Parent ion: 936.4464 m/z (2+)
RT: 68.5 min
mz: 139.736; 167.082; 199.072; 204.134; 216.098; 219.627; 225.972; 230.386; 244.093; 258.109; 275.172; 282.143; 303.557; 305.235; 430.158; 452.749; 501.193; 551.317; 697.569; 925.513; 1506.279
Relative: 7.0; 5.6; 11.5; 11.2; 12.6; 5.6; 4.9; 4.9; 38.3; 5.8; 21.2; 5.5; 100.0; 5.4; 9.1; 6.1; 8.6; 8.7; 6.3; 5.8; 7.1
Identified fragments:
204.13,y2+ +GK
275.17,y3+ +A
551.32,y5+ +YI
925.51,y9+
244.09,b2+ +(+57.02)-GE
430.16,b4+ +AD
501.19,b5+ +A
216.10,a2+
258.11,internal ADA
Assignment: (+57.02)-GEADAMSLDGGFIYIAGK
Estimated confidence: 0.30
Alternative assignments: GE(+57.02)ADAMSLDGGFIYIAGK, probability 0.05; other, probability 0.65
Same sequence; the site is what is uncertain.
Observed mass: 1870.878 Da

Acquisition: The sample is from Equus caballus. Recorded for this sample: material: dentin. Protein digestion was performed with trypsin. The instrument was Q Exactive HF.